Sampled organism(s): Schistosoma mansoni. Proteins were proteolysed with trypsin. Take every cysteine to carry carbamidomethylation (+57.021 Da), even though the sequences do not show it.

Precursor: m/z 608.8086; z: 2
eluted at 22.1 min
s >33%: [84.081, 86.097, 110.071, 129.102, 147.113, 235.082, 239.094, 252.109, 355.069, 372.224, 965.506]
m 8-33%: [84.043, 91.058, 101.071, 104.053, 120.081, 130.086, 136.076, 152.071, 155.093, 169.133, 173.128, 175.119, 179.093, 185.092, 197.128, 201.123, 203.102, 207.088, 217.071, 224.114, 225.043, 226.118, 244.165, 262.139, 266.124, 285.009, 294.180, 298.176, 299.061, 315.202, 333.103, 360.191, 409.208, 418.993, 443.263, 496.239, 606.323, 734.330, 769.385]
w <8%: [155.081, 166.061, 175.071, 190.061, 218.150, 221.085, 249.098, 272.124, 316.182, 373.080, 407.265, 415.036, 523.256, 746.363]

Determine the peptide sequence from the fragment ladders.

The precursor at m/z 608.8086 with charge 2+ has a neutral mass of 1215.603 Da.

The y series goes from the C-terminus, and its starting value is water plus a proton (19.018):
y1 147.113: +128.095 = K
y2 218.150: +71.037 = A
y3 315.202: +97.052 = P
y4 372.224: +57.022 = G
y5 443.263: +71.039 = A
y6 606.323: +163.060 = Y
y7 769.385: +163.062 = Y
y9 965.506: +196.121 = a gap that fits P + V (order open)
Last y ion to whole peptide (MH+): 251.10 = a gap that fits H + N (order open)

Combined: <251.10><196.121>YYAGPAK. These steps give only the mass of each gap.

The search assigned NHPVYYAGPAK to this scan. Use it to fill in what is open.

251.10 Da is NH, whose residues add up to 251.102.
196.121 Da is PV, whose residues add up to 196.121.
Calculated mass 1215.604 Da; observed 1215.603 Da.

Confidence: near certain, 99%
Identified fragments: {"147.113": "y1", "218.150": "y2", "315.202": "y3", "372.224": "y4", "443.263": "y5", "606.323": "y6", "769.385": "y7", "965.506": "y9", "252.109": "b2", "129.102": "y1-18", "130.086": "y1-17", "201.123": "y2-17", "298.176": "y3-17", "235.082": "b2-17", "224.114": "a2", "155.081": "int(GP)", "169.133": "int(PV-28)", "197.128": "int(PV)", "226.118": "int(AGP)", "360.191": "int(PVY)", "523.256": "int(PVYY)", "84.081": "immonium K-17", "110.071": "immonium H", "136.076": "immonium Y"}